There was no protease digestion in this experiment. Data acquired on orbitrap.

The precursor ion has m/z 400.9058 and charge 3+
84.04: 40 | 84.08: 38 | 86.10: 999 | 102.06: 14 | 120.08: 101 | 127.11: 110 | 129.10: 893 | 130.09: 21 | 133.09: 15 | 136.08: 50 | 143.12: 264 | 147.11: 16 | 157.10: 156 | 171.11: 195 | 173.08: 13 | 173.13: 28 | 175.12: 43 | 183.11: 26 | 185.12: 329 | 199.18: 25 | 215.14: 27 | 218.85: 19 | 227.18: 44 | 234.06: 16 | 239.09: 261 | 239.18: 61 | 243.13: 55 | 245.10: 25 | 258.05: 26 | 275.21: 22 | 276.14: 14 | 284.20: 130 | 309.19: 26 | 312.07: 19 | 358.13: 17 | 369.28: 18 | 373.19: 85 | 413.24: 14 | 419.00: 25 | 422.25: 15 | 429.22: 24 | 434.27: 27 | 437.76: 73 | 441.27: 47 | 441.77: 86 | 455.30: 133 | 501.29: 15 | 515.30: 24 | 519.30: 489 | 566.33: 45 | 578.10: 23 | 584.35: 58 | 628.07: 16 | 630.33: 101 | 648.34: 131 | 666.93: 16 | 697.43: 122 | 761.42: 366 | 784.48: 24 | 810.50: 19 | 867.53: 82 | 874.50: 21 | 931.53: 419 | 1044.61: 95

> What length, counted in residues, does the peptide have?
11 residues long.

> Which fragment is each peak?
147.11 y1
275.21 y2
422.25 y3
519.30 y4
648.34 y5
761.42 y6
874.50 y7
437.76 y7^2+
931.53 y8
1044.61 y9
157.10 b2
130.09 y1-NH3
455.30 y4-CH4SO
501.29 y4-H2O
630.33 y5-H2O
867.53 y8-CH4SO
309.19 b4-H2O
129.10 a2
143.12 internal IG-CO
171.11 internal IG
199.18 internal LL-CO
215.14 internal LE-CO
227.18 internal LL
243.13 internal LE
245.10 internal PM[+15.9949]
284.20 internal IGL
373.19 internal PM[+15.9949]K
413.24 internal GLLE
84.04 imm. E-H2O
84.08 imm. K-NH3
86.10 imm. L/I
102.06 imm. E

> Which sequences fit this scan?
GVIGLLEPM[+15.9949]KK
Posterior probability: 0.99
Not ruled out: none close

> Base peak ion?
It is imm. L/I at m/z 86.10: the immonium ion of leucine or isoleucine.

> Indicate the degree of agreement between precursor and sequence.
The calculated m/z equals 400.9055; accordingly, the error equals +0.7 ppm.

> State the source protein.
Regulator of chromosome condensation (RCC1, P18754), residues 151 to 161.